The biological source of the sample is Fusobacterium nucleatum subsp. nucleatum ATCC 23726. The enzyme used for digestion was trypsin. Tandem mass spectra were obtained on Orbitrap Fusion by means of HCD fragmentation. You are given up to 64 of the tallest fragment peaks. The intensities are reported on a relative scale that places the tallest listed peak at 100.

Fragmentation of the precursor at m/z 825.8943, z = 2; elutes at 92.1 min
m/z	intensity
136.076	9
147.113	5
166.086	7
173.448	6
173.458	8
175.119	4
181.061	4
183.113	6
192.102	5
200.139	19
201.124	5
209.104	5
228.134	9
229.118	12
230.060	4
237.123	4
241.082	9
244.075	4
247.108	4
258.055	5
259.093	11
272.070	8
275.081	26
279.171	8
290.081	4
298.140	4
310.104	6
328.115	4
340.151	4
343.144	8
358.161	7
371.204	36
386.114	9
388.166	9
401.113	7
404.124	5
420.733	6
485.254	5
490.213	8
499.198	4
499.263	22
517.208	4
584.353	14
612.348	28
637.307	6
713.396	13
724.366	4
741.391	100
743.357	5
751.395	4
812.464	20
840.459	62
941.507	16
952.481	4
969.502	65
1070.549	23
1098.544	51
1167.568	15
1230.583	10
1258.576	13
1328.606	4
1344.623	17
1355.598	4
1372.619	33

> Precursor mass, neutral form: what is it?
It comes to 1649.774 Da, via (m/z − 1.00728) × 2.

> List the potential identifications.
- RVDQIEVEEC(cam)NLF	99%

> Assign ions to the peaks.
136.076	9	?
147.113	5	?
166.086	7	y1
173.448	6	?
173.458	8	?
175.119	4	?
181.061	4	?
183.113	6	?
192.102	5	?
200.139	19	internal-NL-CO
201.124	5	internal-EV-CO
209.104	5	?
228.134	9	internal-NL
229.118	12	internal-EV
230.060	4	?
237.123	4	?
241.082	9	internal-EE-H2O
244.075	4	?
247.108	4	?
258.055	5	?
259.093	11	internal-EE
272.070	8	internal-EC(cam)-H2O
275.081	26	internal-C(cam)N
279.171	8	y2
290.081	4	internal-EC(cam)
298.140	4	?
310.104	6	?
328.115	4	?
340.151	4	internal-EVE-H2O
343.144	8	?
358.161	7	internal-EVE
371.204	36	b3
386.114	9	internal-EC(cam)N-H2O
388.166	9	internal-C(cam)NL
401.113	7	?
404.124	5	internal-EC(cam)N
420.733	6	b7++
485.254	5	b8++
490.213	8	?
499.198	4	?
499.263	22	b4
517.208	4	internal-EC(cam)NL
584.353	14	a5
612.348	28	b5
637.307	6	?
713.396	13	a6
724.366	4	b6-NH3
741.391	100	b6
743.357	5	b12++
751.395	4	?
812.464	20	a7
840.459	62	b7
941.507	16	a8
952.481	4	b8-NH3
969.502	65	b8
1070.549	23	a9
1098.544	51	b9
1167.568	15	?
1230.583	10	a10
1258.576	13	b10
1328.606	4	?
1344.623	17	a11
1355.598	4	b11-NH3
1372.619	33	b11

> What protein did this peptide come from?
Ribose-5-phosphate isomerase B (rpiB, D5RCQ0), residues 137 to 149.

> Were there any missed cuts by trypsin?
Yes, 1; the enzyme did not cut after R1.

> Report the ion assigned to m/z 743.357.
That's b12++ at m/z 743.357, in other words the first 12 residues (RVDQIEVEECNL), charge 2+.

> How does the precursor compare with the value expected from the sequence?
Calculation gives m/z 825.8932, hence an error of +1.3 ppm.